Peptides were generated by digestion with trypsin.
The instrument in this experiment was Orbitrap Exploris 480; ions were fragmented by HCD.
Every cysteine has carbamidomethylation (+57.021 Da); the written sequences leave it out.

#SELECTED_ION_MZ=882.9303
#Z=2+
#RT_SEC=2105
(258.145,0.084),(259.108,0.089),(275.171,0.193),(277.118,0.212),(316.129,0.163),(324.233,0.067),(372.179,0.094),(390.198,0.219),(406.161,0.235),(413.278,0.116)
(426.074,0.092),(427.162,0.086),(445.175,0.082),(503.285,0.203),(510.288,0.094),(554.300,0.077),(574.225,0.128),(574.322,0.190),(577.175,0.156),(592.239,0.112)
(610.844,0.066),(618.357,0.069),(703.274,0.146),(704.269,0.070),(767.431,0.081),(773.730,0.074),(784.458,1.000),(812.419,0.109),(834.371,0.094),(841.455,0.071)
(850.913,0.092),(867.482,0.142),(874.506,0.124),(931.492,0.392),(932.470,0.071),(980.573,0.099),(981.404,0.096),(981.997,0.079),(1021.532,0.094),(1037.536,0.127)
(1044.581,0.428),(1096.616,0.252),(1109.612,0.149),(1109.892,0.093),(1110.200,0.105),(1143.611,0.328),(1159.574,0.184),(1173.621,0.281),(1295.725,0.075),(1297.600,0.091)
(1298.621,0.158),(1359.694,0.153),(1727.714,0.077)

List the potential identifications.
1. EFEWELM(+15.99)PLALDQK (99%)

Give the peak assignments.
y2 275.171 | y3 390.198 | y4 503.285 | y5 574.322 | y7 784.458 | y8 931.492 | y9 1044.581 | y10 1173.621 | y11 1359.694 | b2 277.118 | b3 406.161 | b4 592.239 | b6 834.371 | b7 981.404 | y2-NH3 258.145 | y7-NH3 767.431 | y9-CH4SO 980.573 | b2-H2O 259.108 | b4-H2O 574.225 | b5-H2O 703.274 | internal EW 316.129 | internal EWE-H2O 427.162 | internal EWE 445.175

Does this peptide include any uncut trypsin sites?
None were missed.

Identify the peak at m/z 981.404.
The peak at m/z 981.404 comes from b7, that is, the first 7 residues (EFEWELM), charge 1+.

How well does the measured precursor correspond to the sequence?
The m/z calculates to 882.9293, so the error is +1.1 ppm.